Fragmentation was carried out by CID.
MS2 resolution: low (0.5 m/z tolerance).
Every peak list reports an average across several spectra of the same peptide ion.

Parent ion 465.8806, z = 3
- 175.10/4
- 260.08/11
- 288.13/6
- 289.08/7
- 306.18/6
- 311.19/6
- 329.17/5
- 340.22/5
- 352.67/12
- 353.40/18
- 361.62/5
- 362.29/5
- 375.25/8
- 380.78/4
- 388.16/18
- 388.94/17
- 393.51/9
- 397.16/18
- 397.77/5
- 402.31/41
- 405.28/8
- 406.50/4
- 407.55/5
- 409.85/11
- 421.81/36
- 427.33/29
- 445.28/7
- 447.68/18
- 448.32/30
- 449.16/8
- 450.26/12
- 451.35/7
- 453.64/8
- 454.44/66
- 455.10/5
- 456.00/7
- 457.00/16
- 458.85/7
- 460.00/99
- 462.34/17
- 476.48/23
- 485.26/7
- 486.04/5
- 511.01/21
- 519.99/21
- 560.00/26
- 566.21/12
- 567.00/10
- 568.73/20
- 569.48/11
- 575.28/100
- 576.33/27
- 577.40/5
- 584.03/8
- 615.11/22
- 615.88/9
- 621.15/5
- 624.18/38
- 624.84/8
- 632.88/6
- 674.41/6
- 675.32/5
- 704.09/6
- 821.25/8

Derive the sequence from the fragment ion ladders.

In neutral form, the 3+ precursor at m/z 465.8806 has a mass of 1394.620 Da.

y ladder (C-terminus first), start = water + proton (19.018):
y1 175.10: +156.08 = R
y2 306.18: +131.08 = M
y3 405.28: +99.10 = V
y4 462.34: +57.06 = G
y5 575.28: +112.94 = L/I
y6 674.41: +99.13 = V
End of the y ladder to MH+: 721.22 = a gap that this step does not resolve

b ions: N-terminus first, starting mass one proton (1.007):
b2 260.08: +259.07 = possibly C + R, or K/Q + M (order not shown)
b(n) 427.33: +167.25 = a gap that this step does not resolve
b(n) 621.15: +193.82 = possibly G + H, or P + P (order not shown)
b(n) 821.25: +200.10 = possibly A + E, or C + P, or L/I + S, or T + V (order not shown)

Given the precursor mass, the b ion at 621.15 and the y ion at 674.41 break bonds that are 101.07 apart: T

So far the sequence reads <259.07><167.25><193.82>TVLGVMR, with masses in place of the unread parts. L is written for L/I.

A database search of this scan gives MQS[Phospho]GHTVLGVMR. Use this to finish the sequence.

MQ accounts for the 259.07 gap (calc. 259.099).
S[Phospho] accounts for the 167.25 gap (calc. 166.998).
GH accounts for the 193.82 gap (calc. 194.080).
Total: 1394.620 Da calculated, 1394.620 Da from the precursor.

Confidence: 99%
Fragment assignments: 175.10 is y1, 260.08 is b2, 306.18 is y2, 329.17 is b3-H3PO4, 352.67 is b6-H2O²⁺, 388.16 is y7²⁺ or y3-NH3, 402.31 is b7-H2O²⁺, 405.28 is y3, 427.33 is b3, 445.28 is y4-NH3, 457.00 is y8²⁺, 460.00 is precursor-H2O³⁺, 462.34 is y4, 476.48 is y9-H2O²⁺, 519.99 is y10-H3PO4²⁺, 560.00 is y10-H2O²⁺, 568.73 is y10²⁺, 575.28 is y5, 576.33 is y5 M+1, 584.03 is y11-H3PO4²⁺, 621.15 is b5, 632.88 is y11²⁺, 674.41 is y6, 821.25 is b7